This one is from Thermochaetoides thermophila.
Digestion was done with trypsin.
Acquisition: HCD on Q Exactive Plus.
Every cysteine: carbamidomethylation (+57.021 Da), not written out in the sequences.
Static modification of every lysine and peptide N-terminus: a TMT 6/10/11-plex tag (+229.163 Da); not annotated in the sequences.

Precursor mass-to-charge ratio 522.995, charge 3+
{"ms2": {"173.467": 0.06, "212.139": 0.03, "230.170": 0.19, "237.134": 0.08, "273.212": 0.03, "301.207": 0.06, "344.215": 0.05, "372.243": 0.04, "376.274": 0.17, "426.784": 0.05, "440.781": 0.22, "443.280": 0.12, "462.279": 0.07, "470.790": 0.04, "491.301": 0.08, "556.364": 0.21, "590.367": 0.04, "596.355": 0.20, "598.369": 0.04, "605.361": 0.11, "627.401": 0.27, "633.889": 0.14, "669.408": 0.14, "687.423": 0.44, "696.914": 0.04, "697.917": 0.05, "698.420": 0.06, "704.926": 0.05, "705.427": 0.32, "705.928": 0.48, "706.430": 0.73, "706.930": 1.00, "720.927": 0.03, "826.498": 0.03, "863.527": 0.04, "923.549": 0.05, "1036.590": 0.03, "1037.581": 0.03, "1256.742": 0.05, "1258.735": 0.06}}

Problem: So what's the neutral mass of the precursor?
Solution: The calculation (m/z − 1.00728) × 3 returns 1565.963 Da.

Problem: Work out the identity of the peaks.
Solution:
376.274  y1
491.301  y2
590.367  y3
687.423  y4
344.215  y4^2
470.790  y6^2
598.369  y9^2
633.889  y10^2
301.207  b1
372.243  b2
443.280  b3
556.364  b4
627.401  b5
440.781  b7^2
596.355  b10^2
669.408  y4-H2O
826.498  y5-NH3
923.549  y6-NH3
462.279  y6-NH3^2
863.527  b7-NH3
273.212  a1
230.170  cleaved tag

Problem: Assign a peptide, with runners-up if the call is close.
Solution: AAALAPRPVDK, probability 0.99

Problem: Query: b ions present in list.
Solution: b1, b2, b3, b4, b5, b7 and b10.